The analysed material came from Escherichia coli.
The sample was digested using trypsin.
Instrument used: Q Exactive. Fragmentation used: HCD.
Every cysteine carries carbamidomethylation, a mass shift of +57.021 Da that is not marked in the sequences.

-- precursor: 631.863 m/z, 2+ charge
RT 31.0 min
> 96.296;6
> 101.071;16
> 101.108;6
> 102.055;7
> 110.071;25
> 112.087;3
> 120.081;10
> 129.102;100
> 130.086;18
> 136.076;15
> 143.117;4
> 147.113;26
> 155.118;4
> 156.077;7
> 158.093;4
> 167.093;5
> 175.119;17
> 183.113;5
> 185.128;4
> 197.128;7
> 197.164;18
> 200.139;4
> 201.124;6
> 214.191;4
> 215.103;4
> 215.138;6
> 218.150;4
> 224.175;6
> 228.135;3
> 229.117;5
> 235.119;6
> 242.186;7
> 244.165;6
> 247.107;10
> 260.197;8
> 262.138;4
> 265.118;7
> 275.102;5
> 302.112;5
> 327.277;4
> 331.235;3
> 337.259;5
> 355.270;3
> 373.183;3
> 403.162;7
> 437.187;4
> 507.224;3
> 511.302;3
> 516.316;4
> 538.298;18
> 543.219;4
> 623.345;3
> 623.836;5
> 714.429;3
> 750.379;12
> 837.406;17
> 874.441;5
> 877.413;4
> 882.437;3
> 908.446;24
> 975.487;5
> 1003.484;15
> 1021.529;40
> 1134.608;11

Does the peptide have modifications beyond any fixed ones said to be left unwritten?
No reportable modification.

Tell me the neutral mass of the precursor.
From (m/z − 1.00728) × 2 we get 1261.711 Da.

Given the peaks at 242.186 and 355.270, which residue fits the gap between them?
Observed difference: 113.084. Matching residue: leucine or isoleucine (L/I). Residue mass: 113.084.

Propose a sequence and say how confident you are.
KIIASPDYISR (probable, 90%)

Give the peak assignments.
- a1+, 101.108
- imm. R-NH3, 112.087
- imm. Y, 136.076
- y1-NH3+, 158.093
- y1+, 175.119
- a2+, 214.191
- b2-H2O+, 224.175
- b2+, 242.186
- a3+, 327.277
- b3-H2O+, 337.259
- b3+, 355.270
- y4+, 538.298
- precursor-NH3++, 623.345
- y6+, 750.379
- y7+, 837.406
- y8+, 908.446
- y9+, 1021.529
- y10+, 1134.608

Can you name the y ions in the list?
y1, y4, y6, y7, y8, y9 and y10.